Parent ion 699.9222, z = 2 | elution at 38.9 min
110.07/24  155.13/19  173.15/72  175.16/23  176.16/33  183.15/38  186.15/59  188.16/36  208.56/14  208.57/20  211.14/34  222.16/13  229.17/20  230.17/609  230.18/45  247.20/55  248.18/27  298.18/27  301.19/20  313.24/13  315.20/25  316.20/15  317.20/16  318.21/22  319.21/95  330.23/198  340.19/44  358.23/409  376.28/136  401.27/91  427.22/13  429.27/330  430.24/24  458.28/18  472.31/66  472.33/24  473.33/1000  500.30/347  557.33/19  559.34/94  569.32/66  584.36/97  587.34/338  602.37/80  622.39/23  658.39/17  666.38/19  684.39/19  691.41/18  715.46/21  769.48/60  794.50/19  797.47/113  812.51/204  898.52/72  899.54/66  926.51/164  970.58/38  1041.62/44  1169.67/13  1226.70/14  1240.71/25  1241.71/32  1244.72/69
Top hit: [TMT6plex]-QAASPLEPK[TMT6plex]
ID confidence: confident
Lower-ranked matches: n/a
Modifications: a TMT 6/10/11-plex tag on the N-terminus and a TMT 6/10/11-plex tag on K9
Backbone bonds with an ion: 8 of 8
Source protein: Nuclear mitotic apparatus protein 1 (NUMA1, Q14980)
Residues the ladder does not order: none
Peak labels: 183.15 int. PL-CO | 211.14 int. PL | 230.17 whole tag | 298.18 int. SPL | 330.23 a(1) | 340.19 int. PLE | 358.23 b(1) | 376.28 y(1) | 401.27 a(2) | 427.22 int. SPLE | 429.27 b(2) | 472.31 a(3) | 473.33 y(2) | 500.30 b(3) | 559.34 a(4) | 569.32 b(4)-H2O | 584.36 y(3)-H2O | 587.34 b(4) | 602.37 y(3) | 666.38 b(5)-H2O | 684.39 b(5) | 691.41 p-NH3 2+ | 715.46 y(4) | 769.48 a(6) | 794.50 y(5)-H2O | 797.47 b(6) | 812.51 y(5) | 898.52 a(7) | 899.54 y(6) | 926.51 b(7) | 970.58 y(7) | 1041.62 y(8)

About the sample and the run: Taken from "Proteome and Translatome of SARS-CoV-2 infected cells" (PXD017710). Sample origin: Homo sapiens. Conditions of this sample: run type: fraction series; material: cells; fraction: 4. Enzyme used for proteolysis: trypsin. Acquisition details: instrument Q Exactive HF, fragmentation HCD.